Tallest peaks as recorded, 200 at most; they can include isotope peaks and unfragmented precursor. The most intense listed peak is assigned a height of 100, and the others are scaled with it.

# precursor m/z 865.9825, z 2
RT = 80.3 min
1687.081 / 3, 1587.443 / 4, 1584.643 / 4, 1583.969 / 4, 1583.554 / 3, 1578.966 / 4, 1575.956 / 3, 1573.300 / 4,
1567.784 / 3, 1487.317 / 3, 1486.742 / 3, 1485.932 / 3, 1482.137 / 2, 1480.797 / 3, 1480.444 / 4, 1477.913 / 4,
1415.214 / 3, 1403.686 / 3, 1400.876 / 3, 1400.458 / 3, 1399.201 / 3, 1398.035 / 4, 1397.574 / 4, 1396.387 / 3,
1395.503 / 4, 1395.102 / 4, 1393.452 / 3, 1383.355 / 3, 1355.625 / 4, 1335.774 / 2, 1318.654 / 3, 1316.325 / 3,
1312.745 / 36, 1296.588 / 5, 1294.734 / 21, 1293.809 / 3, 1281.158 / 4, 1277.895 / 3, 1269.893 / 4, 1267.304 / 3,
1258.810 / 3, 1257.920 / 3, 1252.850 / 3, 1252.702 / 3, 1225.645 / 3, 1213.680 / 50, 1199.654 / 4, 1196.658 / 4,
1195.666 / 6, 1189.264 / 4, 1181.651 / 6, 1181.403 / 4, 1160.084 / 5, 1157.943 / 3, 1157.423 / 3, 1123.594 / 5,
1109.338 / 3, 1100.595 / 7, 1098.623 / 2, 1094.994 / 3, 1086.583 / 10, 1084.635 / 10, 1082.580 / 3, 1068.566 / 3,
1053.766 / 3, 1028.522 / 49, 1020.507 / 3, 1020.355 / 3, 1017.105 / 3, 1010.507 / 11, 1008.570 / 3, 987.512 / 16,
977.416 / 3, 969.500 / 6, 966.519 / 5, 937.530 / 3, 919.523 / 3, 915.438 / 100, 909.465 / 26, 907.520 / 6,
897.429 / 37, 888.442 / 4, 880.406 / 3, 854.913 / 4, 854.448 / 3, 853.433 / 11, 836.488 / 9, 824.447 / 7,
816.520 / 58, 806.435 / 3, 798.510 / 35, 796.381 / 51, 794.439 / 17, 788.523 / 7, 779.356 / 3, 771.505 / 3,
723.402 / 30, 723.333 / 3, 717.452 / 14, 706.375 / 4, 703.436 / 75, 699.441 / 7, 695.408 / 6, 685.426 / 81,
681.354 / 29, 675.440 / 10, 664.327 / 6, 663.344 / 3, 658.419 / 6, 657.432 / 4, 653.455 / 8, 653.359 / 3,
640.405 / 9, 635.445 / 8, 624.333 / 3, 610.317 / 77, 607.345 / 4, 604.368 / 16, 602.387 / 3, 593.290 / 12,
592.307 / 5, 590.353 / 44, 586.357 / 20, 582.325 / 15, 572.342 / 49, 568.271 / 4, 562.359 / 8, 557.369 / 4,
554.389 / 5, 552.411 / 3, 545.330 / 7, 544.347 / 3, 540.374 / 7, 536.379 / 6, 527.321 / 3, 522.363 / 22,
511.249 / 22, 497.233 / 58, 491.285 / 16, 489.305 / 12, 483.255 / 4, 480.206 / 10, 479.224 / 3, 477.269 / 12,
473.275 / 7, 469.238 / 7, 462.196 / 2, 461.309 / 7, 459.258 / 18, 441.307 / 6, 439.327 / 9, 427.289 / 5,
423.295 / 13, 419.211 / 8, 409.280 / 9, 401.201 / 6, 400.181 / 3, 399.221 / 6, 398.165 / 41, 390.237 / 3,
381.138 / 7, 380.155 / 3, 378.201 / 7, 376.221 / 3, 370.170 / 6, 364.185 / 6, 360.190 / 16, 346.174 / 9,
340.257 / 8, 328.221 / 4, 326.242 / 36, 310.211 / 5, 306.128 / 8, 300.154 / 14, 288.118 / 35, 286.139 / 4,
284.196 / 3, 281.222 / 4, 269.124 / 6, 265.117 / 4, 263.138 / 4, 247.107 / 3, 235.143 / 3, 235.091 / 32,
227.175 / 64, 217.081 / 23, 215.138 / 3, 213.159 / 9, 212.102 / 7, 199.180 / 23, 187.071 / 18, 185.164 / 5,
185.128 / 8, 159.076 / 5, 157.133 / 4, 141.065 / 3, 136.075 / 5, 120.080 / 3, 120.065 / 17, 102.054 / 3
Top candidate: LLVYTILPNGEVIADT
How sure: 0.99
Mods: none
Precursor mass error: +0.1 ppm
Explained intensity: 61%
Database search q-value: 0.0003
Source protein: Pregnancy zone protein (LOC506828, F1MJK3)
Organism: Bos taurus
Order not shown by the fragments: P8-G10
Peaks accounted for: 120.07: y1; 235.09: y2; 306.13: y3; 419.21: y4; 915.44: y9; 1028.52: y10; 227.18: b2; 326.24: b3; 489.31: b4; 590.35: b5; 703.44: b6; 816.52: b7; 1084.64: b10; 1213.68: b11; 1312.75: b12; 102.05: y1-H2O; 217.08: y2-H2O; 288.12: y3-H2O; 401.20: y4-H2O; 897.43: y9-H2O; 1010.51: y10-H2O; 1123.59: y11-H2O; 572.34: b5-H2O; 685.43: b6-H2O; 798.51: b7-H2O; 1195.67: b11-H2O; 1294.73: b12-H2O; 199.18: a2; 461.31: a4; 562.36: a5; 675.44: a6; 788.52: a7; 157.13: int(IA-CO); 159.08: int(GE-CO); 185.13: int(IA); 185.16: int(LV-CO); 187.07: int(GE); 212.10: int(PN); 213.16: int(LV); 215.14: int(TI); 235.14: int(VY-CO); 247.11: int(YT-H2O); 263.14: int(VY); 265.12: int(YT); 269.12: int(PNG); 284.20: int(VIA); 286.14: int(GEV); 300.15: int(IAD); 310.21: int(TIL-H2O); 328.22: int(TIL); 346.17: int(VYT-H2O); 360.19: int(YTI-H2O); 364.19: int(VYT); 376.22: int(LVY); 378.20: int(YTI); 398.17: int(PNGE); 399.22: int(GEVI); 400.18: int(NGEV); 477.27: int(LVYT); 491.29: int(YTIL); 497.23: int(PNGEV); 610.32: int(PNGEVI); 136.08: imm Y

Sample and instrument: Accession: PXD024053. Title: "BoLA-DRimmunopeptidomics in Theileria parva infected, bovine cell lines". Species of origin: Bos taurus. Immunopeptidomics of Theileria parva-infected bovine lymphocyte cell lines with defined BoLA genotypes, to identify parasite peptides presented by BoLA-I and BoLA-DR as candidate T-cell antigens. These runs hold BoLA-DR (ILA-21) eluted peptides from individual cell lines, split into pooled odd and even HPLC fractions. No protease was used to prepare these peptides.